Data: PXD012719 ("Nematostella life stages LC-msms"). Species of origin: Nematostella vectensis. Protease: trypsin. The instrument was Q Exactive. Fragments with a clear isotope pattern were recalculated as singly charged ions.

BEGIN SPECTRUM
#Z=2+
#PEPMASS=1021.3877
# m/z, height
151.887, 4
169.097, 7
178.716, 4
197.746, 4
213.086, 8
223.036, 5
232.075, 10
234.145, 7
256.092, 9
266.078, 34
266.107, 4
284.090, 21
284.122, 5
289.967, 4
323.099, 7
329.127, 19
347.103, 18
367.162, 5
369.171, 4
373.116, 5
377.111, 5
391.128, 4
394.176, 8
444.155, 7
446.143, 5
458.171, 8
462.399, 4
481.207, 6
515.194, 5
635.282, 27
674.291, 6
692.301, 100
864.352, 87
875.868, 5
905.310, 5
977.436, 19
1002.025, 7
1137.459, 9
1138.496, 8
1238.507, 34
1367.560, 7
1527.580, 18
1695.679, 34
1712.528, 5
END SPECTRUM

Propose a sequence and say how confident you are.
AC[+57.0215]DPAC[+57.0215]ETC[+57.0215]IGDGPGSC[+57.0215]SK
Reliability: near certain, 99%

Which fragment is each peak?
y_2 +SK 234.145, y_3 +C[+57.0215] 394.176, y_4 +S 481.207, y_6 +PG 635.282, y_7 +G 692.301, y_9 +GD 864.352, y_10 +I 977.436, y_11 +C[+57.0215] 1137.459, y_12 +T 1238.507, y_13 +E 1367.560, y_14 +C[+57.0215] 1527.580, y_16 +PA 1695.679, b_2 +AC[+57.0215] 232.075, b_3 +D 347.103, b_4 +P 444.155, b_5 +A 515.194, b_8 +C[+57.0215]ET 905.310, y_7-H2O 674.291, PA internal 169.097, DP internal 213.086, DPA internal 284.122, PAC[+57.0215] internal 329.127, C[+57.0215]DP internal 373.116, C[+57.0215]ET internal 391.128, PAC[+57.0215]E internal 458.171

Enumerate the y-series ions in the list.
y2, y3, y4, y6, y7, y9, y10, y11, y12, y13, y14 and y16.

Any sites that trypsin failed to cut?
Zero missed sites.